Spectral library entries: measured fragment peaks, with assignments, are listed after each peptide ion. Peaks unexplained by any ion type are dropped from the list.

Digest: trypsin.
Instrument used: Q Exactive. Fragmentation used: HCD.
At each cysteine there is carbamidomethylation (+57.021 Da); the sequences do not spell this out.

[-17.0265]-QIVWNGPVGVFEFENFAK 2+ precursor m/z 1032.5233
147.113 | 13% [y(1)]
155.082 | 7% [internal-GP]
159.092 | 100% [W immonium]
197.128 | 10% [a(2)]
201.123 | 8% [y(2)-NH3]
218.150 | 15% [y(2)]
244.093 | 7% [internal-EN]
254.150 | 9% [internal-GPV]
258.161 | 6% [internal-VW-CO]
277.118 | 14% [internal-FE]
286.155 | 16% [internal-VW]
301.130 | 20% [internal-WN]
324.192 | 8% [b(3)]
358.151 | 11% [internal-WNG]
365.219 | 13% [y(3)]
391.161 | 8% [internal-FEN]
400.200 | 5% [internal-VWN]
479.262 | 18% [y(4)]
510.273 | 16% [b(4)]
608.305 | 11% [y(5)]
681.334 | 21% [b(6)]
755.373 | 11% [y(6)]
884.416 | 7% [y(7)]
1187.573 | 17% [y(10)]
1383.694 | 5% [y(12)]
1440.728 | 7% [y(13)]
1441.726 | 8% [y(13) isotope]
Reliability: 0.90

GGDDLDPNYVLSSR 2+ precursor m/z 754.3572
115.051 | 23% [b(2)]
136.076 | 32% [Y immonium]
158.093 | 13% [y(1)-NH3]
175.119 | 32% [y(1)]
183.113 | 19% [internal-LS-H2O]
201.124 | 43% [internal-LS]
212.103 | 31% [internal-PN]
213.087 | 9% [internal-DP]
229.119 | 33% [internal-DL]
230.077 | 48% [b(3)]
231.061 | 14% [internal-DD]
288.083 | 13% [internal-GDD]
327.094 | 15% [b(4)-H2O]
345.104 | 50% [b(4)]
349.183 | 27% [y(3)]
375.166 | 18% [internal-PNY]
430.194 | 21% [a(5)]
458.188 | 10% [b(5)]
462.267 | 26% [y(4)]
561.336 | 17% [y(5)]
935.495 | 100% [y(8)]
1050.522 | 18% [y(9)]
Reliability: 0.90
Could also be: GGDDLDPNYVISSR (0.05)

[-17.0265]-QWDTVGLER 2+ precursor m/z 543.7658
84.045 | 19% [a(1)]
86.097 | 100% [L/I immonium]
88.040 | 17% [D immonium]
101.071 | 12% [Q immonium]
102.055 | 11% [E immonium]
158.092 | 8% [y(1)-NH3]
159.092 | 15% [W immonium]
175.119 | 42% [y(1)]
189.087 | 13% [internal-DT-CO]
199.072 | 15% [internal-DT-H2O]
217.082 | 16% [internal-DT]
270.124 | 29% [a(2)]
280.108 | 13% [b(2)-H2O]
298.119 | 33% [b(2)]
304.162 | 15% [y(2)]
413.147 | 7% [b(3)]
474.268 | 71% [y(4)]
496.184 | 18% [b(4)-H2O]
514.194 | 11% [b(4)]
573.336 | 16% [y(5)]
Reliability: 0.99

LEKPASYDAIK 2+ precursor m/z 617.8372
86.097 | 19% [L/I immonium]
101.108 | 2% [K immonium]
102.055 | 2% [E immonium]
129.102 | 100% [y(1)-H2O]
130.086 | 7% [y(1)-NH3]
147.113 | 11% [y(1)]
215.139 | 14% [a(2)]
238.118 | 2% [internal-PAS-H2O]
243.134 | 5% [b(2)]
256.129 | 3% [internal-PAS]
260.197 | 2% [y(2)]
331.234 | 4% [y(3)]
432.727 | 4% [y(8)++]
437.167 | 2% [internal-ASYD]
446.261 | 2% [y(4)]
488.263 | 2% [y(9)-NH3++]
496.775 | 8% [y(9)++]
534.220 | 4% [internal-PASYD]
605.257 | 4% [internal-PASYDA]
696.357 | 3% [y(6)]
767.394 | 3% [y(7)]
846.436 | 2% [y(8)-H2O]
864.446 | 17% [y(8)]
992.542 | 2% [y(9)]
Reliability: 0.99

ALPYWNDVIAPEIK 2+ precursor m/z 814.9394
129.102 | 21% [y(1)-H2O]
130.086 | 11% [y(1)-NH3]
136.076 | 25% [Y immonium]
147.113 | 18% [y(1)]
157.134 | 27% [a(2)]
159.092 | 30% [W immonium]
185.129 | 11% [b(2)]
199.108 | 6% [internal-PE-CO]
227.103 | 27% [internal-PE]
233.129 | 100% [internal-PY-CO]
242.186 | 6% [y(2)-H2O]
260.197 | 43% [y(2)]
261.123 | 55% [internal-PY]
282.181 | 8% [b(3)]
298.140 | 10% [internal-APE]
322.155 | 5% [internal-YW-CO]
329.146 | 9% [internal-NDV]
340.187 | 13% [internal-PEI]
350.150 | 5% [internal-YW]
411.223 | 5% [internal-IAPE]
416.156 | 8% [internal-WND]
447.203 | 12% [internal-PYW]
486.293 | 79% [y(4)]
557.330 | 33% [y(5)]
561.247 | 7% [internal-PYWN]
670.414 | 18% [y(6)]
676.273 | 12% [internal-PYWND]
722.878 | 7% [y(12)++]
769.482 | 9% [y(7)]
884.509 | 10% [y(8)]
998.552 | 15% [y(9)]
1184.632 | 16% [y(10)]
Reliability: 0.99